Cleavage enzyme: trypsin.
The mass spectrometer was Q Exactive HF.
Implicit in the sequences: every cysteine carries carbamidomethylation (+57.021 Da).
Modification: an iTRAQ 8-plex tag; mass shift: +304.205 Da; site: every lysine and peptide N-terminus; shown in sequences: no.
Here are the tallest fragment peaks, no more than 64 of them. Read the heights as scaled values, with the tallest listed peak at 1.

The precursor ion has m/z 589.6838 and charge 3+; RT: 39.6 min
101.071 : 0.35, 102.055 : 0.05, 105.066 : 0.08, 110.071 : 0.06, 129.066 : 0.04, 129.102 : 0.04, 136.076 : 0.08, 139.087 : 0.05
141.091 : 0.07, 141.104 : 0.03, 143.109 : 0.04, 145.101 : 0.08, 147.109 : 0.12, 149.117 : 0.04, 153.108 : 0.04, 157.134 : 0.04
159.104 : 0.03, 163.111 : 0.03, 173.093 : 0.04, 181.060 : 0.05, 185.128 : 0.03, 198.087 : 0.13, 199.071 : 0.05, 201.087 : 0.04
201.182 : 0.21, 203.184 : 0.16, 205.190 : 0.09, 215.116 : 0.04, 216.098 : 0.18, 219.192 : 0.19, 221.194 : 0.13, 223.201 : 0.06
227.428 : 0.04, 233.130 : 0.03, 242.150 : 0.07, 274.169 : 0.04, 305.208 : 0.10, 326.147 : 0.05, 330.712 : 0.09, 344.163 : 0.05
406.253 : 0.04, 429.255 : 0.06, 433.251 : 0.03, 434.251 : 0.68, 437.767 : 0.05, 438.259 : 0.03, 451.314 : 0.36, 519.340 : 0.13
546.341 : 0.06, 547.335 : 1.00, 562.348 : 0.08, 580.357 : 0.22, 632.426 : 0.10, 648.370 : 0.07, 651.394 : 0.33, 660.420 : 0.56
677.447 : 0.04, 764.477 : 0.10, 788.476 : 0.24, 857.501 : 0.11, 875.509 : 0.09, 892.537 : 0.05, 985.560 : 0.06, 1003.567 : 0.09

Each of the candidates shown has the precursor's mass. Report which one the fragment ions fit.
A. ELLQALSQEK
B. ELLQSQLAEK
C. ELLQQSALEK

B, peptide ELLQSQLAEK.

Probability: 0.99
Annotated peaks:
mz,ion
547.34,b2
434.25,b1
660.42,b3
451.31,y1
101.07,imm. Q
651.39,y3
788.48,b4
580.36,y2
216.10,internal-QS
198.09,internal-QS-H2O
519.34,a2
857.50,b5-H2O
764.48,y4
632.43,a3
305.21,tag ion
875.51,b5
1003.57,b6
562.35,y2-H2O
242.15,internal-LQ
985.56,b6-H2O
102.06,imm. E
437.77,y5-H2O 2+
892.54,y5
157.13,internal-LA-CO
173.09,internal-AE-CO
406.25,a1
201.09,internal-AE
438.26,y5-NH3 2+
185.13,internal-LA